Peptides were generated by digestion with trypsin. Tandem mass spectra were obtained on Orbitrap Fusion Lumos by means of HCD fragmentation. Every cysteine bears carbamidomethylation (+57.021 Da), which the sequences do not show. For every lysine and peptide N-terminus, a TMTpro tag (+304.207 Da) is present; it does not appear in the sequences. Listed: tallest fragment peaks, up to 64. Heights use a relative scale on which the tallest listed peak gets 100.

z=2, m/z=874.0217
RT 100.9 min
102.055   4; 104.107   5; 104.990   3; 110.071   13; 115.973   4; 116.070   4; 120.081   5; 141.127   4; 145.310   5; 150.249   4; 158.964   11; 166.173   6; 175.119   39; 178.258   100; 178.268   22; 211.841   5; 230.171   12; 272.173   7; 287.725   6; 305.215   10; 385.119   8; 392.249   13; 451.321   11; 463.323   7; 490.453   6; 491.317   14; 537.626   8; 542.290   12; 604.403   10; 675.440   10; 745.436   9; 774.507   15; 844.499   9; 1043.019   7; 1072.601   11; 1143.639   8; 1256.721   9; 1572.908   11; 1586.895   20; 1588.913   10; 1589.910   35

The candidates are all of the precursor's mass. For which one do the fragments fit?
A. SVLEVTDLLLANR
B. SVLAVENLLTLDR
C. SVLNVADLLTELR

Option B: SVLAVENLLTLDR. The b and y ion matches total 7 for A, 11 for B and 7 for C.

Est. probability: 99%
Explained peaks: 102.055 = immonium E | 175.119 = y1 | 305.215 = intact tag | 392.249 = b1 | 463.323 = a2 | 491.317 = b2 | 604.403 = b3 | 675.440 = b4 | 774.507 = b5 | 844.499 = y7 | 1072.601 = y9 | 1143.639 = y10 | 1256.721 = y11 | 1572.908 = b12